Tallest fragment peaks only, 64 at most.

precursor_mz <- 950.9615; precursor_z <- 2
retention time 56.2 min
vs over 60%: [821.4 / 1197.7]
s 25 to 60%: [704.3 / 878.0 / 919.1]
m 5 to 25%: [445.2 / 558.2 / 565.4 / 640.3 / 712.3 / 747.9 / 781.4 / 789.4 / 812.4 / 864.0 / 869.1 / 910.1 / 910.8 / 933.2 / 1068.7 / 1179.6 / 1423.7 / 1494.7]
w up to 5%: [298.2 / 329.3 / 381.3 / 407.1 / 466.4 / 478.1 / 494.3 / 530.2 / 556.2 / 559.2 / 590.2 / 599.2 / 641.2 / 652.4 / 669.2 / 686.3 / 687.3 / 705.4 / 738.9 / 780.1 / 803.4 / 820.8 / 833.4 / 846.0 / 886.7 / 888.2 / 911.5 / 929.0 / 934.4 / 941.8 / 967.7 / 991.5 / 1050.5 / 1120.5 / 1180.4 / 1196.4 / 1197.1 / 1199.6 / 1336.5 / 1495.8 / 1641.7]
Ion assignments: 407.1 = y3 +M[Oxidation]LQ, 478.1 = y4 +A, 704.3 = y6 +PE, 833.4 = y7 +E, 934.4 = y8 +T, 991.5 = y9 +G, 1336.5 = y12 +SEE, 466.4 = b2 +[TMT6plex]-VH, 565.4 = b3 +V, 652.4 = b4 +S, 781.4 = b5 +E, 967.7 = b7 +EG, 1068.7 = b8 +T, 1197.7 = b9 +E, 1423.7 = b11 +PE, 1494.7 = b12 +A, 747.9 = b12(2+), 1641.7 = b13 +M[Oxidation], 821.4 = b13(2+), 878.0 = b14(2+) +L, 686.3 = y6-18, 1050.5 = b8-18, 1179.6 = b9-18, 812.4 = b13-18(2+), 869.1 = b14-18(2+), 705.4 = y6 M+1, 1180.4 = b9-18 M+1, 1495.8 = b12 M+1
Candidate sequences:
* [TMT6plex]-VHVSEEGTEPEAM[Oxidation]LQ [confident]
Modified residues: a TMT 6/10/11-plex tag on the N-terminus and oxidation on M13
Elemental formula: C77[13C]4H130N19[15N]O30S
Theoretical neutral mass: 1899.9087 Da
Precursor mass error: -0.1 ppm
Cleavages seen: 12 of 14
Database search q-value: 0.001
Source protein: Gelsolin (GSN, P06396)
Protein positions: 258-272
Organism: Homo sapiens
Specificity: one end was not made by the enzyme
Stretches of unproven order: V1-H2, P10-E11

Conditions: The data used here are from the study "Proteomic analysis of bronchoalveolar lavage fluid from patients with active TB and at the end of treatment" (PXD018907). The sample under study is from Homo sapiens. The sample: material: bronchoalveolar lavage fluid supernatant; mixed groups: active TB pretreatment and end of treatment in one TMT set; extract: albumin and IgG depleted, C18 StageTip fractionated peptides; fraction: fraction 1. Protease used: trypsin. Measured on Orbitrap Fusion Lumos (CID). MS2 resolution: low (0.5 m/z tolerance).